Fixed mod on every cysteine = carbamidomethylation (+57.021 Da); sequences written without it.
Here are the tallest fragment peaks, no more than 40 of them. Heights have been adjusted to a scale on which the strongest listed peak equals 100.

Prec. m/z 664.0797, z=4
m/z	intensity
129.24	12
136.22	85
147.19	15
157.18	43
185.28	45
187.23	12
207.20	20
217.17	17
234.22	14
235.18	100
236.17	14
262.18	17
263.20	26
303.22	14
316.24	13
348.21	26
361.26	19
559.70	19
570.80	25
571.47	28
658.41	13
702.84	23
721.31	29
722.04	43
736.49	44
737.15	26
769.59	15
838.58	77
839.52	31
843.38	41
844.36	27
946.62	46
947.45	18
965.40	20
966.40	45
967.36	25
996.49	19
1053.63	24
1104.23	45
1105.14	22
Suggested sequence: IAYVTDVSEPHPSNSNHFQAALQK [0.90]
PTMs: none
Formula: C117H177N33O38
Intensity explained: 47%
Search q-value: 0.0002
Species: Drosophila melanogaster
Precursor neutral mass: 2652.290 Da
Stretches of unproven order: I1-A2, T5-D6, S8-E9, P10-H11, P12-F18, Q19-Q23
Peak identities:
- y1-H2O or y2-H2O 2+, 129.24
- imm(Y), 136.22
- y1, 147.19
- a2, 157.18
- b2, 185.28
- b3, 348.21
- y6, 658.41
- y19 3+ or b19-H2O 3+, 702.84
- y13 2+, 721.31
- y20 3+, 736.49
- y21 3+, 769.59
- y15 2+, 838.58
- y17 2+, 946.62
- y18 2+, 996.49
- y19 2+ or b19-H2O 2+, 1053.63
- y20 2+, 1104.23

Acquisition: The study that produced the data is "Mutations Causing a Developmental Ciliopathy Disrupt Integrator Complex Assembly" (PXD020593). Species in the dataset: Drosophila melanogaster and Homo sapiens. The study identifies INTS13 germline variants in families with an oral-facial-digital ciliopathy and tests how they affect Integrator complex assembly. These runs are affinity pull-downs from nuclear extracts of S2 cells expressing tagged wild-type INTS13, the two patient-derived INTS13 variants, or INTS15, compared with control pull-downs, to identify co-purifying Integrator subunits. Recorded for this sample: strain: S2. The proteins had been digested by trypsin. The peptides were measured on Orbitrap Fusion. MS2 resolution: low (0.5 m/z tolerance).